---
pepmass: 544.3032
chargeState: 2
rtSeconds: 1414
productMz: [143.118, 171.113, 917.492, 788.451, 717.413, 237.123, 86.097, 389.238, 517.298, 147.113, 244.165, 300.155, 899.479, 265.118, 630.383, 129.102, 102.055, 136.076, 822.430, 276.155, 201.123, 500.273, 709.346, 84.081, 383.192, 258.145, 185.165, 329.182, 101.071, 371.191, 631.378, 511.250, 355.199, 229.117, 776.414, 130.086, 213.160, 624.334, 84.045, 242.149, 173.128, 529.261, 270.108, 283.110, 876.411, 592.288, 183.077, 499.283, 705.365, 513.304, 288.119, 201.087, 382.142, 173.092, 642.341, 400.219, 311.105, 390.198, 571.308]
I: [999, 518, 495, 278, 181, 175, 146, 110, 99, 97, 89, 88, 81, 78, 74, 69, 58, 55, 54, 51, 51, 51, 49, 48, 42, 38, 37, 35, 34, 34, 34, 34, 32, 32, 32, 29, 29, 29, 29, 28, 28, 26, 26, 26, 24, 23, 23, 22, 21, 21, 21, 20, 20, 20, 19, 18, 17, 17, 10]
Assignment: AVEASLQLEK (0.99)
Chemical formula: C47H82N12O17 | Calculated monoisotopic mass: 1086.5921 Da | Precursor error: -0.2 ppm | From protein: Ferritin/DPS domain-containing protein (NEZAVI_LOCUS1854, A0A9P0H0U3) | Residues: 97-106 | Observed mass: 1086.592 Da | Residues the ladder does not order: A1-V2
Fragment matches: 143.118: a2, 171.113: b2, 917.492: y8, 788.451: y7, 717.413: y6, 86.097: imm L/I, 389.238: y3, 517.298: y4, 147.113: y1, 300.155: b3, 899.479: y8-18, 630.383: y5, 129.102: y1-18, 102.055: imm E, 276.155: y2, 201.123: int(SL), 500.273: y4-17, 84.081: imm K-17, 258.145: y2-18, 329.182: int(SLQ), 101.071: imm Q, 371.191: b4, 229.117: int(VE), 130.086: y1-17, 84.045: imm E-18, 242.149: int(LQ), 173.128: int(SL-28), 270.108: int(EAS-18), 183.077: int(EA-18), 499.283: y4-18, 288.119: int(EAS), 201.087: int(EA), 173.092: int(EA-28), 400.219: int(ASLQ), 571.308: b6

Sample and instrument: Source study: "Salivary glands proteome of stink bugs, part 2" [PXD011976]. Sample: Nezara viridula. Recorded for this sample: material: salivary glands; sex and stage: mature female; extract: soluble protein extract, trypsin digest. Peptides were produced with trypsin as the protease. Tandem mass spectra were obtained on Q Exactive Plus.